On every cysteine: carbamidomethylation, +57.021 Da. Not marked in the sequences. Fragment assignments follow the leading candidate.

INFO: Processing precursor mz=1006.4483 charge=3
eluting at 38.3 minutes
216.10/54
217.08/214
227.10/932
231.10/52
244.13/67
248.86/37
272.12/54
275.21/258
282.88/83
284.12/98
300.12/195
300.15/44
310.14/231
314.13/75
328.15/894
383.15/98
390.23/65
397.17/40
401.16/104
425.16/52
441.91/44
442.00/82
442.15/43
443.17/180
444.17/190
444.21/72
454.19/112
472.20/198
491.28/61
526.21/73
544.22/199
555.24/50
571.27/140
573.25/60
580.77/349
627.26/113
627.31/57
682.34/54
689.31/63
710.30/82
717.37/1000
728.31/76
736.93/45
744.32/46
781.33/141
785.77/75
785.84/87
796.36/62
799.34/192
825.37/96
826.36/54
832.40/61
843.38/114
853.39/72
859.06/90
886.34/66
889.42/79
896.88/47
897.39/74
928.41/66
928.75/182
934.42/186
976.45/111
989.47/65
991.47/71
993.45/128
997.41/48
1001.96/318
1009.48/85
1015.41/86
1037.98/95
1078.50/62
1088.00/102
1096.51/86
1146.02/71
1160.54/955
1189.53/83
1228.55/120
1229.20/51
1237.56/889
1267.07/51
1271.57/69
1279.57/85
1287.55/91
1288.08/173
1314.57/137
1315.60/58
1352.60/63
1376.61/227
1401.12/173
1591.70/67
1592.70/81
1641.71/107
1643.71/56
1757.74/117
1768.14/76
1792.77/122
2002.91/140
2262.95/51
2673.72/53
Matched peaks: 275.21 -> y2, 390.23 -> y3, 491.28 -> y4, 717.37 -> y6, 832.40 -> y7, 889.42 -> y8, 976.45 -> y9, 1160.54 -> y11, 580.77 -> y11^2, 1376.61 -> y13, 1591.70 -> y15, 796.36 -> y15^2, 1792.77 -> y17, 896.88 -> y17^2, 2002.91 -> y19, 1001.96 -> y19^2, 1088.00 -> y21^2, 1237.56 -> y24^2, 1288.08 -> y25^2, 1352.60 -> y26^2, 1401.12 -> y27^2, 934.42 -> y27^3, 217.08 -> b2, 314.13 -> b3, 443.17 -> b4, 544.22 -> b5, 728.31 -> b7, 1015.41 -> b10, 1641.71 -> b16, 1271.57 -> y12-H2O, 744.32 -> y14-NH3^2, 993.45 -> y19-NH3^2, 1228.55 -> y24-H2O^2, 1279.57 -> y25-NH3^2, 425.16 -> b4-H2O, 526.21 -> b5-H2O, 710.30 -> b7-H2O, 997.41 -> b10-H2O, 216.10 -> SQ internal, 227.10 -> EP internal, 231.10 -> ET internal, 244.13 -> DK internal, 272.12 -> PSS internal, 300.12 -> PSD internal, 310.14 -> PET-H2O internal, 328.15 -> PET internal, 401.16 -> TPSD internal, 444.17 -> PSSGD internal, 472.20 -> PSDTA internal, 571.27 -> PETDK internal, 627.26 -> PETPSD internal, 627.31 -> PISNSQ internal, 897.39 -> y17^2 13C, 1592.70 -> y15 13C
Top candidate: SEPETPSDTAPISNSQSEPSSGDPETDKK - 99%
Mods: none
Elemental formula: C122H193N33O56
Precursor error: -1.3 ppm
Matched intensity: 75%
Cleavages seen: 18 of 28
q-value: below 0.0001
Source protein: Eukaryotic translation initiation factor 2A (EIF2A, A0A671TG11)
Organism: Sparus aurata

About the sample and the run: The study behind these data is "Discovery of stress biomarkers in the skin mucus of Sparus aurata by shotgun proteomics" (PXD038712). Species: Sparus aurata. Recorded for this sample: material: skin mucus; treatment: hypoxia. The peptides result from digestion with trypsin. Acquired on Q Exactive.